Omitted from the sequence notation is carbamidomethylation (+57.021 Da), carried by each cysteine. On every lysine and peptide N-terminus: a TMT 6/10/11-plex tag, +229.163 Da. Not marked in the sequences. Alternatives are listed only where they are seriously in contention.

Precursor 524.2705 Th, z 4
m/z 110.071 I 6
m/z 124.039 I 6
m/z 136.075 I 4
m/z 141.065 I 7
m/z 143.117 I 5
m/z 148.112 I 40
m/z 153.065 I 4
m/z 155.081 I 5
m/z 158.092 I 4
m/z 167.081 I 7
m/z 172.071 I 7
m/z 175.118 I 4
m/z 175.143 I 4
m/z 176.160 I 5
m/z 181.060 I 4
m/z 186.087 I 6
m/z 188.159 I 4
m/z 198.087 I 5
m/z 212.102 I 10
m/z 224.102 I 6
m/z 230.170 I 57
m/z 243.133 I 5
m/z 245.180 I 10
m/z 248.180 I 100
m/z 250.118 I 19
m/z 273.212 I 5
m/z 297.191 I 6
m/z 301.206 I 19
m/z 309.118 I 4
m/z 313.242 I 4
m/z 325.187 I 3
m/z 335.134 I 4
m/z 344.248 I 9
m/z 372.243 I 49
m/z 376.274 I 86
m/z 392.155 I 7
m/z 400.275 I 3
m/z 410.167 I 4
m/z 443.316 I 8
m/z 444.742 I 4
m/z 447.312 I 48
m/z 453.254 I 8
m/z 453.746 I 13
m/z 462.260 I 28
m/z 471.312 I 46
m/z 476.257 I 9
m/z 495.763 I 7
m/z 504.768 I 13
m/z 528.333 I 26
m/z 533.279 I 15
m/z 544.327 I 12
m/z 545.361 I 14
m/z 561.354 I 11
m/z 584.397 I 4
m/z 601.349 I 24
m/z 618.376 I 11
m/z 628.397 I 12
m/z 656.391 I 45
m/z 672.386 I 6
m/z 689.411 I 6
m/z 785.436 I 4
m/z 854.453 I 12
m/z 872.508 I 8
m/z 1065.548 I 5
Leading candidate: AAVGQES(ph)PGGLEAGNAK 0.99
Modifications: phosphorylation on S7
Theoretical neutral mass: 2093.0560 Da
Mass error: -1.5 ppm
Cleavages seen: 11 of 16
Residues the ladder does not order: S7-E12
Marked peaks:
m/z 110.071 I 6 (?)
m/z 124.039 I 6 (?)
m/z 136.075 I 4 (?)
m/z 141.065 I 7 (?)
m/z 143.117 I 5 (?)
m/z 148.112 I 40 (?)
m/z 153.065 I 4 (?)
m/z 155.081 I 5 (int(PG))
m/z 158.092 I 4 (int(GQ-28))
m/z 167.081 I 7 (?)
m/z 172.071 I 7 (int(GN))
m/z 175.118 I 4 (?)
m/z 175.143 I 4 (?)
m/z 176.160 I 5 (?)
m/z 181.060 I 4 (?)
m/z 186.087 I 6 (int(GQ))
m/z 188.159 I 4 (?)
m/z 198.087 I 5 (?)
m/z 212.102 I 10 (int(PGG))
m/z 224.102 I 6 (?)
m/z 230.170 I 57 (whole tag)
m/z 243.133 I 5 (int(LE))
m/z 245.180 I 10 (?)
m/z 248.180 I 100 (?)
m/z 250.118 I 19 (?)
m/z 273.212 I 5 (a1)
m/z 297.191 I 6 (?)
m/z 301.206 I 19 (b1)
m/z 309.118 I 4 (?)
m/z 313.242 I 4 (?)
m/z 325.187 I 3 (int(PGGL))
m/z 335.134 I 4 (?)
m/z 344.248 I 9 (a2)
m/z 372.243 I 49 (b2)
m/z 376.274 I 86 (y1)
m/z 392.155 I 7 (?)
m/z 400.275 I 3 (?)
m/z 410.167 I 4 (?)
m/z 443.316 I 8 (a3)
m/z 444.742 I 4 (?)
m/z 447.312 I 48 (y2)
m/z 453.254 I 8 (?)
m/z 453.746 I 13 (?)
m/z 462.260 I 28 (?)
m/z 471.312 I 46 (b3)
m/z 476.257 I 9 (?)
m/z 495.763 I 7 (?)
m/z 504.768 I 13 (?)
m/z 528.333 I 26 (b4)
m/z 533.279 I 15 (?)
m/z 544.327 I 12 (y3-17)
m/z 545.361 I 14 (?)
m/z 561.354 I 11 (y3)
m/z 584.397 I 4 (?)
m/z 601.349 I 24 (y4-17)
m/z 618.376 I 11 (y4)
m/z 628.397 I 12 (a5)
m/z 656.391 I 45 (b5)
m/z 672.386 I 6 (y5-17)
m/z 689.411 I 6 (y5)
m/z 785.436 I 4 (b6)
m/z 854.453 I 12 (b7-98)
m/z 872.508 I 8 (?)
m/z 1065.548 I 5 (b10-98)

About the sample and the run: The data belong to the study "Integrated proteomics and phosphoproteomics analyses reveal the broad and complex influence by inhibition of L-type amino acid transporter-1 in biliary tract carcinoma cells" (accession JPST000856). Organism of origin: Homo sapiens. Conditions of this sample: strain: KKU-100; material: biliary tract cancer cells; extract: IMAC phosphopeptide enrichment. The enzyme used for digestion was trypsin. Spectrometer: Q Exactive.